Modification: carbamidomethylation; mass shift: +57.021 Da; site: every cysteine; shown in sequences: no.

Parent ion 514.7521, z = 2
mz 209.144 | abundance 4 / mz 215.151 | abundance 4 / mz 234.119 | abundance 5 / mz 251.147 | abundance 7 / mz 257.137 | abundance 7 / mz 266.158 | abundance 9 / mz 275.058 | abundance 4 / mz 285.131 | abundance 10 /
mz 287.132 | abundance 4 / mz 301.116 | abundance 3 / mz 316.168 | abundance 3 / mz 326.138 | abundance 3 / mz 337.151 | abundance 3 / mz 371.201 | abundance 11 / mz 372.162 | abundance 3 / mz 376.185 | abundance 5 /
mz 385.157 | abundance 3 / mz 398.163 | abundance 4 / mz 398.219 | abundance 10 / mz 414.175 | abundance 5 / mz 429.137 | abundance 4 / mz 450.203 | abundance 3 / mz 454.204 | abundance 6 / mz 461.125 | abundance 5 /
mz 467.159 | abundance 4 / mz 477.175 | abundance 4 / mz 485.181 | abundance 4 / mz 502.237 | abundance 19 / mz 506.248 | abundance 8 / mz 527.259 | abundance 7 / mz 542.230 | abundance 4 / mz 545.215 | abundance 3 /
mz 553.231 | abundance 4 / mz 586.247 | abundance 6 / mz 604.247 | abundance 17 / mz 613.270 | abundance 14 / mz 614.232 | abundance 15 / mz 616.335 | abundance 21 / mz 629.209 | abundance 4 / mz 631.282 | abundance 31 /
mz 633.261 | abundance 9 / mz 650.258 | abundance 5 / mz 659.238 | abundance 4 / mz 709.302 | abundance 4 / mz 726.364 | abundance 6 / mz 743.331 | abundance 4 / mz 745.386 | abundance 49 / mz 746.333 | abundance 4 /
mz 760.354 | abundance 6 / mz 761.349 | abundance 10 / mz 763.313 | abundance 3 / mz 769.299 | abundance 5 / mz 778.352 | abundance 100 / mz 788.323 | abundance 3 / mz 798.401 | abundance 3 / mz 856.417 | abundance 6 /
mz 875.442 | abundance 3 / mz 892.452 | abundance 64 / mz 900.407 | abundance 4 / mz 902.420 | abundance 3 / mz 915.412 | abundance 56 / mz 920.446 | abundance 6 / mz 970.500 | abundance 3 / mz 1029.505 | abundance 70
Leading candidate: LHFEMSHK
Confidence: near certain
Close rivals: none in contention
Molecular formula: C46H69N13O12S | Theoretical neutral mass: 1027.4909 Da | Matched intensity: 39% | Cleavages seen: 5 of 7 | From protein: A-kinase anchor protein 3 (Akap3, O88987) | Protein positions: 98-105 | Measured neutral mass: 1027.490 Da
Assignments: 778.352 y6 | 915.412 y7 | 631.282 y5 | 502.237 y4 | 613.270 y5-H2O | 371.201 y3 | 398.219 b3 | 266.158 y2-H2O | 527.259 b4 | 251.147 b2 | 414.175 int. HFE | 485.181 int. EMSH | 545.215 int. HFEM

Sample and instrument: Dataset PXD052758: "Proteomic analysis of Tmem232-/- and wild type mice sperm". The sample under study is from Mus musculus. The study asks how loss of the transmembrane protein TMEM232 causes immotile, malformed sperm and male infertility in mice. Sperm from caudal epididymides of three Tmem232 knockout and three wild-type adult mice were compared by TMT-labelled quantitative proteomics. Experimental condition: material: sperm from caudal epididymis; time: 8 weeks old; multiplexed genotypes: Tmem232 knockout and wild type. The digest was prepared with trypsin. MS used: timsTOF Pro. Multiply charged fragments may be listed at their singly charged m/z, since the data were charge-deconvoluted.